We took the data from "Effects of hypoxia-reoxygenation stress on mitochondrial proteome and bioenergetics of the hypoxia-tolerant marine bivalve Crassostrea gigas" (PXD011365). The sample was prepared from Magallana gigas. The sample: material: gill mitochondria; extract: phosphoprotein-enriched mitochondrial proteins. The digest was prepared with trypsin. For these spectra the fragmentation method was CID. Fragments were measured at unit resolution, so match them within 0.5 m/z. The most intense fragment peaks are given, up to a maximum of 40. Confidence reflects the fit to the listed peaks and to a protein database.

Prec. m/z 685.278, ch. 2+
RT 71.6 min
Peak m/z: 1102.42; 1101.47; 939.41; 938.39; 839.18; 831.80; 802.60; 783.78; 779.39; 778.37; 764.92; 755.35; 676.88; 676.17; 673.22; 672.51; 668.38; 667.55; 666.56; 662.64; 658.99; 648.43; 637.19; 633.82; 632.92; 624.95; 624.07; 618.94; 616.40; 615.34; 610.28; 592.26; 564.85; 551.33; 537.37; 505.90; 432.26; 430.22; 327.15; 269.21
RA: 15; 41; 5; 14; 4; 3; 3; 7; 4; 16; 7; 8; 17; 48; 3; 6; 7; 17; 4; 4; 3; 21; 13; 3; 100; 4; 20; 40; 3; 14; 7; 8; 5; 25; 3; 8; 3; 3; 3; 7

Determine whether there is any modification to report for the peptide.
Yes. Modification(s): carbamidomethylation on C7.

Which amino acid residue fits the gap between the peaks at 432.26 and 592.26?
The gap amounts to 160.00; the matching residue is cysteine (C) with carbamidomethylation at residue mass 160.03.

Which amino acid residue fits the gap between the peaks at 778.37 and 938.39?
Between the peaks lies a gap of 160.02, matching cysteine (C) with carbamidomethylation, for which the residue mass is 160.03.

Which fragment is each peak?
269.21: y2
432.26: y3
592.26: y4
755.35: y5
615.34: b5
778.37: b6
938.39: b7
1101.47: b8
551.33: b8²⁺
632.92: b9²⁺
676.17: prec-H2O²⁺
616.40: b5 M+1
779.39: b6 M+1
939.41: b7 M+1
1102.42: b8 M+1

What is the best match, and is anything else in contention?
NHSLYYC(cam)YYS - 99%

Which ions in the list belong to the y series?
y2, y3, y4 and y5.